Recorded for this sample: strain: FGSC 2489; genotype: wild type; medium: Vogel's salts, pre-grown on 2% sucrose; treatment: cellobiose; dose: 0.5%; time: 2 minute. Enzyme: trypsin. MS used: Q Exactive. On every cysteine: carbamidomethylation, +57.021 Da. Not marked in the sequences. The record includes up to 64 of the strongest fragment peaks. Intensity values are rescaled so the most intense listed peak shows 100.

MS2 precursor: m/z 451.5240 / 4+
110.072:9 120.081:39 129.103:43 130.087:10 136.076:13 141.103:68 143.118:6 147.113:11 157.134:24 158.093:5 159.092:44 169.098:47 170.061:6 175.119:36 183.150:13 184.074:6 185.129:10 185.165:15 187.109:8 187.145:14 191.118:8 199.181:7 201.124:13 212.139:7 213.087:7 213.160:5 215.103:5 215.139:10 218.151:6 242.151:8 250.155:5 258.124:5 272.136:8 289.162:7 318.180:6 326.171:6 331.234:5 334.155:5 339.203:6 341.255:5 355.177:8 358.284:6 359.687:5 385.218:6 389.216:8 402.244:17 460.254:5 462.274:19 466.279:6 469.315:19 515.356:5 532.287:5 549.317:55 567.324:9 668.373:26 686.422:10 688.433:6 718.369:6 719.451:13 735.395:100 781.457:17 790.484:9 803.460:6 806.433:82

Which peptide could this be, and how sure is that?
KVIQPLETLLTTYKR
Confidence: 99%

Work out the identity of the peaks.
y4-18	549.32
y1	175.12
y5	668.37
b4	469.32
y6	781.46
immonium Y	136.08
b7-18	790.48
y4	567.32
y3	466.28
internal-IQP	339.20
b3	341.26
y1-17	158.09

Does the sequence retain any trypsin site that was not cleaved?
Missed sites: 2, after K1 and K14.

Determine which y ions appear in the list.
y1, y3, y4, y5 and y6.

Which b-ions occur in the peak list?
b3 and b4.